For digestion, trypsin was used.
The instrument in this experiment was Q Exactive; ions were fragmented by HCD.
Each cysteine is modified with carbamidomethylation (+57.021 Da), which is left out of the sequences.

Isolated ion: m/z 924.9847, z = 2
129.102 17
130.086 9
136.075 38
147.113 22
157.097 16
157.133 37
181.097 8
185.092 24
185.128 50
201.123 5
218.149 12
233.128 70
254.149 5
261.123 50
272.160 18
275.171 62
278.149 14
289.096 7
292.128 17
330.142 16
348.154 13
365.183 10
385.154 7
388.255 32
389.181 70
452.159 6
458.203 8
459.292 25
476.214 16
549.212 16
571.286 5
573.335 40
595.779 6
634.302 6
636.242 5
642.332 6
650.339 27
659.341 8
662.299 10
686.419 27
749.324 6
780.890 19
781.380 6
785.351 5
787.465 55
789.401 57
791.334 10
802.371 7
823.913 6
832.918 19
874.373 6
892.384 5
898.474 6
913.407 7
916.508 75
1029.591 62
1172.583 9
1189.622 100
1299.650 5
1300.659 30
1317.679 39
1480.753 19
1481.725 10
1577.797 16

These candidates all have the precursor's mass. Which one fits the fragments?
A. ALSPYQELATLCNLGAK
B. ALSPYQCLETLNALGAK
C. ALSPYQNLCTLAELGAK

B, ALSPYQCLETLNALGAK.

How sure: confident, 99%
Matched peaks: 147.113: y(1)+, 218.149: y(2)+, 275.171: y(3)+, 388.255: y(4)+, 459.292: y(5)+, 573.335: y(6)+, 686.419: y(7)+, 787.465: y(8)+, 916.508: y(9)+, 1029.591: y(10)+, 1189.622: y(11)+, 1317.679: y(12)+, 659.341: y(12)++, 1480.753: y(13)+, 1577.797: y(14)+, 789.401: y(14)++, 832.918: y(15)++, 185.128: b(2)+, 272.160: b(3)+, 129.102: y(1)-H2O+, 130.086: y(1)-NH3+, 201.123: y(2)-NH3+, 1300.659: y(12)-NH3+, 650.339: y(12)-H2O++, 780.890: y(14)-NH3++, 823.913: y(15)-H2O++, 254.149: b(3)-H2O+, 157.133: a(2)+, 157.097: internal SP-CO, 185.092: internal SP, 233.128: internal PY-CO, 261.123: internal PY, 289.096: internal QC, 292.128: internal YQ, 330.142: internal SPY-H2O, 348.154: internal SPY, 389.181: internal PYQ, 452.159: internal YQC, 476.214: internal SPYQ, 549.212: internal PYQC, 662.299: internal PYQCL, 791.334: internal PYQCLE, 136.075: immonium Y